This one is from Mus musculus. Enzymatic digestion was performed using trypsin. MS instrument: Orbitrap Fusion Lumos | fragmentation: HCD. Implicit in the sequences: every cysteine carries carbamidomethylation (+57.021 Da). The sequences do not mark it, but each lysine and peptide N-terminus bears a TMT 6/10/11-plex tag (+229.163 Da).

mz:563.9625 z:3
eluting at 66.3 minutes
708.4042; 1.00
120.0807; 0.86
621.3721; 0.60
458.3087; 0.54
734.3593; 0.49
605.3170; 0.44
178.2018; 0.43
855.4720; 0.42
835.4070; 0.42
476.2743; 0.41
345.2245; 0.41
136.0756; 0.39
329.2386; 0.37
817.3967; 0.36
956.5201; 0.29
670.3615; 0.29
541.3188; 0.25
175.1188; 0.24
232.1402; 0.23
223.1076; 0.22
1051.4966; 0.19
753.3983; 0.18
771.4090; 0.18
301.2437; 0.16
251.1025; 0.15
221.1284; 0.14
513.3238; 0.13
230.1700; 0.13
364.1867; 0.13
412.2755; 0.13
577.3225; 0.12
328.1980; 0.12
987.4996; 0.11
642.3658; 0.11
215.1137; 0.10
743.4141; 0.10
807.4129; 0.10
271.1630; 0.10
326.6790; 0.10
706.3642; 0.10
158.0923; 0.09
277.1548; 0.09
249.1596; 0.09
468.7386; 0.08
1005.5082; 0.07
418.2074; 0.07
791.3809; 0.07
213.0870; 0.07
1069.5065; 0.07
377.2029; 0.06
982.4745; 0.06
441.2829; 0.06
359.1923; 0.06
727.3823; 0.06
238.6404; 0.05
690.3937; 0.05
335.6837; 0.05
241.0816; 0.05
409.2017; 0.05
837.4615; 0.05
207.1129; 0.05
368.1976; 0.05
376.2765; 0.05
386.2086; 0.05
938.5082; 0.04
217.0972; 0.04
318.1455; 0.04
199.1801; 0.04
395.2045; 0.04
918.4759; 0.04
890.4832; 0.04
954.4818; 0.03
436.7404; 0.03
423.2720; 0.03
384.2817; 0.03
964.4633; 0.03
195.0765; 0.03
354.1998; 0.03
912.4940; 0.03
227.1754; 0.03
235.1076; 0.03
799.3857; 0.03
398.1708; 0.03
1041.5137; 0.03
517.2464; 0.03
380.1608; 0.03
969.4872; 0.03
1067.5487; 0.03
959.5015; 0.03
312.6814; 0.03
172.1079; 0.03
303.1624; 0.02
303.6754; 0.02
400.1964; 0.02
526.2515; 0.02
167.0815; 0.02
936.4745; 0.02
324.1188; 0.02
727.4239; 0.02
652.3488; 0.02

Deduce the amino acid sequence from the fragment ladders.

Given a precursor m/z of 563.9625 and a charge of 3+, the neutral mass equals 1688.866 Da.

y ladder, starting at 19.018 for water plus a proton, read from the C-terminus:
y1 175.1188: +156.1010 = R
y2 232.1402: +57.0214 = G
y3 345.2245: +113.0843 = L/I
y4 458.3087: +113.0842 = L/I
y5 621.3721: +163.0634 = Y
y6 708.4042: +87.0321 = S
y7 855.4720: +147.0678 = F
y8 956.5201: +101.0481 = T
Subtract the last y ion from the whole peptide (MH+): 733.35 = an unresolved gap

b series, read from the N-terminus, beginning at a proton (1.007):
b1 329.2386: +328.2313 = V with the terminal +229.16
b2 476.2743: +147.0357 = M(+15.99)
b3 605.3170: +129.0427 = E
b4 734.3593: +129.0423 = E
b5 835.4070: +101.0477 = T
b6 982.4745: +147.0675 = F
b7 1069.5065: +87.0320 = S

Peptide matched to the spectrum: VM[Oxidation]EETFSYLLGR, computed mass 1688.865 Da. The ladders do not distinguish L from I.

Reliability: 99%
Ion assignments:
- 120.0807: immonium F
- 136.0756: immonium Y
- 158.0923: y1-NH3
- 175.1188: y1
- 199.1801: int LL-CO
- 207.1129: int FS-CO
- 215.1137: y2-NH3
- 217.0972: int FS-H2O
- 223.1076: int SY-CO
- 227.1754: int LL
- 230.1700: tag ion
- 232.1402: y2
- 235.1076: int FS
- 249.1596: int YL-CO
- 251.1025: int SY
- 277.1548: int YL
- 301.2437: a1
- 328.1980: y3-NH3
- 329.2386: b1
- 345.2245: y3
- 364.1867: int SYL
- 380.1608: int FSY-H2O
- 398.1708: int FSY
- 412.2755: b2-CH4SO
- 441.2829: y4-NH3
- 458.3087: y4
- 476.2743: b2
- 541.3188: b3-CH4SO
- 577.3225: a3
- 605.3170: b3
- 621.3721: y5
- 670.3615: b4-CH4SO
- 690.3937: y6-H2O
- 706.3642: a4
- 708.4042: y6
- 734.3593: b4
- 771.4090: b5-CH4SO
- 807.4129: a5
- 817.3967: b5-H2O
- 835.4070: b5
- 837.4615: y7-H2O
- 855.4720: y7
- 918.4759: b6-CH4SO
- 938.5082: y8-H2O
- 954.4818: a6
- 956.5201: y8
- 964.4633: b6-H2O
- 982.4745: b6
- 1005.5082: b7-CH4SO
- 1041.5137: a7
- 1051.4966: b7-H2O
- 1067.5487: y9-H2O
- 1069.5065: b7